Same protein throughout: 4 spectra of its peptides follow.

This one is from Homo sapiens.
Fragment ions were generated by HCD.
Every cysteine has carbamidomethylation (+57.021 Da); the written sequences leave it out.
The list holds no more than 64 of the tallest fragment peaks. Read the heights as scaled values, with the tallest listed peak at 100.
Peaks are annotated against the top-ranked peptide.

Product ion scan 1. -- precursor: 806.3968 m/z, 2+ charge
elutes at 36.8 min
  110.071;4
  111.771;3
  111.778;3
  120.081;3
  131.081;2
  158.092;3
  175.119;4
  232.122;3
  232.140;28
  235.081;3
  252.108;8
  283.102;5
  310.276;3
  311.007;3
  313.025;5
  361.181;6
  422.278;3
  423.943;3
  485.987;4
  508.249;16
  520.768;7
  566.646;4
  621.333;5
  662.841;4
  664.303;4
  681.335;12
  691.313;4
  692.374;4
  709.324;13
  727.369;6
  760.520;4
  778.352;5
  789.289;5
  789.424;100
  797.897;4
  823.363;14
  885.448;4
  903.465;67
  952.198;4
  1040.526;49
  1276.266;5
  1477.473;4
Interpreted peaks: 175.119 [y1] | 232.140 [y2] | 361.181 [y3] | 508.249 [y4] | 621.333 [y5] | 692.374 [y6] | 789.424 [y7] | 903.465 [y8] | 1040.526 [y9] | 520.768 [y9^2] | 662.841 [y12^2] | 727.369 [y13^2] | 709.324 [b7] | 823.363 [b8] | 158.092 [y1-NH3] | 885.448 [y8-H2O] | 691.313 [b7-H2O] | 131.081 [a2] | 252.108 [HN internal] | 110.071 [imm H] | 120.081 [imm F]
Interpretation: SAEGNLHNPALFEGR (99%)

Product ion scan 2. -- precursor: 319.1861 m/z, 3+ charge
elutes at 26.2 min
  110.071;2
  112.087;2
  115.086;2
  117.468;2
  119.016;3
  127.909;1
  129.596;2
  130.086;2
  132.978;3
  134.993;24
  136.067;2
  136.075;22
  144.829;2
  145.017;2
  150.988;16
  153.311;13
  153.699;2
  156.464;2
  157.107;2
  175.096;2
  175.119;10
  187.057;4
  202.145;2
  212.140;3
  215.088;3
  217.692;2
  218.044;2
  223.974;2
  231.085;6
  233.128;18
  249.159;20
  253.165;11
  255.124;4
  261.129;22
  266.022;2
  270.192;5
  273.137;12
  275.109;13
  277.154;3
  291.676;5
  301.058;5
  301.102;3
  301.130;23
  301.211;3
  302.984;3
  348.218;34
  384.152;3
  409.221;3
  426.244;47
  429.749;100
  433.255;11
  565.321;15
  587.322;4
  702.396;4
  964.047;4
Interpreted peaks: 175.119 [y1] | 426.244 [y4] | 291.676 [y5^2] | 348.218 [y6^2] | 429.749 [y7^2] | 157.107 [y1-H2O] | 409.221 [y4-NH3] | 565.321 [y5-NH3] | 233.128 [a2] | 249.159 [YI-CO internal] | 270.192 [IR internal] | 277.154 [YI internal] | 433.255 [YIR internal] | 112.087 [imm R-NH3] | 136.075 [imm Y]
Interpretation: PYIRPGPR (99%)

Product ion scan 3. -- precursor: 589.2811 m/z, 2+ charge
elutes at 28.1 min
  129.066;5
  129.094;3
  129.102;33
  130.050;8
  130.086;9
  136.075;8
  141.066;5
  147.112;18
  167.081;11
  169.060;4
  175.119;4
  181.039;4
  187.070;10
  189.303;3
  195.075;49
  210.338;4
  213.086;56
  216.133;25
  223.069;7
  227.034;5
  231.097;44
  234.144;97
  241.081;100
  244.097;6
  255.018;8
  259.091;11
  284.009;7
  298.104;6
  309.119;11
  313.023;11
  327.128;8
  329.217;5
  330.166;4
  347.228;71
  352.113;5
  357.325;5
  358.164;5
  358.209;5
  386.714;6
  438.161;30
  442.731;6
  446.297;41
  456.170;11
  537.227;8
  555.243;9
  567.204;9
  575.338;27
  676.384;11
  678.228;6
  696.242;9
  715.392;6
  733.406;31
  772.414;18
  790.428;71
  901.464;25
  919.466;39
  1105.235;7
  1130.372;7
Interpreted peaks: 147.112 [y1] | 234.144 [y2] | 347.228 [y3] | 446.297 [y4] | 575.338 [y5] | 676.384 [y6] | 733.406 [y7] | 790.428 [y8] | 919.466 [y9] | 259.091 [b2] | 129.102 [y1-H2O] | 130.086 [y1-NH3] | 216.133 [y2-H2O] | 329.217 [y3-H2O] | 715.392 [y7-H2O] | 772.414 [y8-H2O] | 386.714 [y8-H2O^2] | 901.464 [y9-H2O] | 241.081 [b2-H2O] | 231.097 [a2] | 169.060 [EG-H2O internal] | 187.070 [EG internal] | 330.166 [TEV internal]
Interpretation: EEEGGTEVLSK (99%)

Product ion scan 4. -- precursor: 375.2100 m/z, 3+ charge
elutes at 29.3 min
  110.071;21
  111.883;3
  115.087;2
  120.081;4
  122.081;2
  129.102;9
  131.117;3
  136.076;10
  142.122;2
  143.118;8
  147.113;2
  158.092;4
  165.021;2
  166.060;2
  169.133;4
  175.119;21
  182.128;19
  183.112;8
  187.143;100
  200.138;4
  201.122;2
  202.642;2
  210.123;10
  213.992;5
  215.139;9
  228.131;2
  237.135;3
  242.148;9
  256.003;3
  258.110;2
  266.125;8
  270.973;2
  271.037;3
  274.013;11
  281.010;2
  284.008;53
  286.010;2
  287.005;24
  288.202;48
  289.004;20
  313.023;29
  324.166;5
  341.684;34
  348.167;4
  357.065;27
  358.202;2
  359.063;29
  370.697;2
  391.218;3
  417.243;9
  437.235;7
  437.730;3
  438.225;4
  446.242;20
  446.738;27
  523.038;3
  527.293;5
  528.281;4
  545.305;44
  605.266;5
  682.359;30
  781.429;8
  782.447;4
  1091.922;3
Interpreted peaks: 175.119 [y1] | 288.202 [y2] | 417.243 [y3] | 545.305 [y4] | 682.359 [y5] | 341.684 [y5^2] | 781.429 [y6] | 391.218 [y6^2] | 215.139 [b2] | 158.092 [y1-NH3] | 527.293 [y4-H2O] | 528.281 [y4-NH3] | 446.242 [y7-H2O^2] | 446.738 [y7-NH3^2] | 187.143 [a2] | 237.135 [VH internal] | 242.148 [LQ internal] | 258.110 [QE internal] | 266.125 [HQ internal] | 110.071 [imm H]
Interpretation: TLQVHQELR (99%)

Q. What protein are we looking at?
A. tRNA-dihydrouridine(16/17) synthase [NAD(P)(+)]-like (DUS1L, Q6P1R4).

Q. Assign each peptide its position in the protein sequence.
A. SAEGNLHNPALFEGR (231-245), TLQVHQELR (281-289), PYIRPGPR (336-343), EEEGGTEVLSK (360-370).

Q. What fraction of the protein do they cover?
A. 9% coverage, from 43 of 473 residues.